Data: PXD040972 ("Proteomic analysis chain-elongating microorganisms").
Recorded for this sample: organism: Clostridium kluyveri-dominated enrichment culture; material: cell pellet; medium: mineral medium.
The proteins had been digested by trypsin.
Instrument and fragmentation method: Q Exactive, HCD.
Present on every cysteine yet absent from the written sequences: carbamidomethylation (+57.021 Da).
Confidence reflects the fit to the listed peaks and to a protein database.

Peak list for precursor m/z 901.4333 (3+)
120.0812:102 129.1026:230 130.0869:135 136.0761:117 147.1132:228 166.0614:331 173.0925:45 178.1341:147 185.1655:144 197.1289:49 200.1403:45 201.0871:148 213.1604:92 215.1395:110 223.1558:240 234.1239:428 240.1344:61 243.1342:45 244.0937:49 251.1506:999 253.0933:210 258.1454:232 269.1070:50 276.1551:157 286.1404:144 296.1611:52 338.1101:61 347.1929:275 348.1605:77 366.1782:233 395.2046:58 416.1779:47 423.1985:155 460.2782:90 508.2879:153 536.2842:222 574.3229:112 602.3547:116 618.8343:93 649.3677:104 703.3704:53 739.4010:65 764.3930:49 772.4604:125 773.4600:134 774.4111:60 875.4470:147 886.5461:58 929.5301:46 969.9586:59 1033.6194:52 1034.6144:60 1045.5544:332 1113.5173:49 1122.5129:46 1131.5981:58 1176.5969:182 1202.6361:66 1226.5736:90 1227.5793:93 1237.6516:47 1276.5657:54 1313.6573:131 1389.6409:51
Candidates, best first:
- LHDGLIDSFNNYHMGITAENIAEK (prob. 99%)
Modifications: none | Molecular formula: C118H180N32O39S | Calculated mass: 2701.2806 Da | Precursor mass error: -0.9 ppm | Matched intensity: 70% | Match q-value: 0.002 | Neutral mass: 2701.278 Da
Labelled peaks:
147.11  y(1)
276.16  y(2)
347.19  y(3)
460.28  y(4)
574.32  y(5)
703.37  y(6)
774.41  y(7)
875.45  y(8)
1045.55  y(10)
1176.60  y(11)
1313.66  y(12)
969.96  y(17)++
251.15  b(2)
366.18  b(3)
423.20  b(4)
536.28  b(5)
649.37  b(6)
764.39  b(7)
1226.57  b(11)
1389.64  b(12)
129.10  y(1)-H2O
130.09  y(1)-NH3
258.15  y(2)-H2O
223.16  a(2)
395.20  a(4)
508.29  a(5)
173.09  int. TA
197.13  int. IT-H2O
201.09  int. AE
215.14  int. IT
244.09  int. EN
253.09  int. HD
269.11  int. HM
286.14  int. DGL
416.18  int. TAEN
120.08  Imm-F
136.08  Imm-Y
1227.58  b(11) 13C